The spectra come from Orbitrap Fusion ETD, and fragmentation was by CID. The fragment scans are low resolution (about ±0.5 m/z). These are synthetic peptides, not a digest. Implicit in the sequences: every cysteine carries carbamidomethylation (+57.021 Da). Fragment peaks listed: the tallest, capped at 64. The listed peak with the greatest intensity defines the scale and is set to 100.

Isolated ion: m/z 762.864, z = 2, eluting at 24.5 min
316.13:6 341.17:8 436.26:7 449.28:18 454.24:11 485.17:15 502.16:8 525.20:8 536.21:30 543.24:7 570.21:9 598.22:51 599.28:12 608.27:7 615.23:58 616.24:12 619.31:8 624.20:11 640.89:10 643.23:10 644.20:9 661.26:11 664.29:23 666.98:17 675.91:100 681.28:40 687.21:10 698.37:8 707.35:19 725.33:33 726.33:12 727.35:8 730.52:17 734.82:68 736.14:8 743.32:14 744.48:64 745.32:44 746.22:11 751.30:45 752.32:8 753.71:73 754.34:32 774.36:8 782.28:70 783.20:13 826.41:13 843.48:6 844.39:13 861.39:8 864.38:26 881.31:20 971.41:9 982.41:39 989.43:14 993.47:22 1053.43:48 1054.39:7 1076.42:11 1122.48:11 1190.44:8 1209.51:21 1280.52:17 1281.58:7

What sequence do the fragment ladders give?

A neutral mass of 1523.713 Da follows from the precursor at m/z 762.864 with charge 2+.

y ladder, starting at 19.018 for water plus a proton, read from the C-terminus:
y ion 449.28: +430.26 = an unassigned stretch
y ion 536.21: +86.93 = S
y ion 664.29: +128.08 = K/Q
y ion 751.30: +87.01 = S
y ion 864.38: +113.08 = L/I
y ion 993.47: +129.09 = E
y ion 1122.48: +129.01 = E
y ion 1209.51: +87.03 = S
y ion 1280.52: +71.01 = A
Intact peptide (MH+) less the final y ion: 244.20 = a gap consistent with D + E, or F + P, or L/I + M, or M(+15.99) + P

b series from the N-terminal end, starting value H+ (1.007):
b ion 316.13: +315.12 = a gap consistent with E + W
b ion 661.26: +345.13 = an unassigned stretch
b ion 774.36: +113.10 = L/I
b ion 861.39: +87.03 = S
b ion 989.43: +128.04 = K/Q
b ion 1076.42: +86.99 = S
b ion 1190.44: +114.02 = possibly N, or G + G
Spacing between the final b ion and MH+ minus water: 316.27 = a gap consistent with C(+57.02) + R

Reading, N- to C-terminus: {244.20}ASEELS(K/Q)S{114.02}{316.27} (unresolved stretches are given as masses). L = Leu or Ile.

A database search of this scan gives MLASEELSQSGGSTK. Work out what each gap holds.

244.20: ML, 244.125 by calculation
114.02: GG, 114.043 by calculation
316.27: STK, 316.175 by calculation
Its calculated mass is 1523.714 Da, and the precursor gives 1523.713.

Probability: 99%
Assigned peaks:
449.28 y5
536.21 y6 +S
664.29 y7 +Q
751.30 y8 +S
864.38 y9 +L
993.47 y10 +E
1122.48 y11 +E
1209.51 y12 +S
1280.52 y13 +A
640.89 y13(2+)
316.13 b3 +MLA
661.26 b6 +SEE
774.36 b7 +L
861.39 b8 +S
989.43 b9 +Q
1076.42 b10 +S
1190.44 b12 +GG
643.23 b6-18
843.48 b8-18
971.41 b9-18
753.71 parent-18(2+)
752.32 y8+i
1281.58 y13+i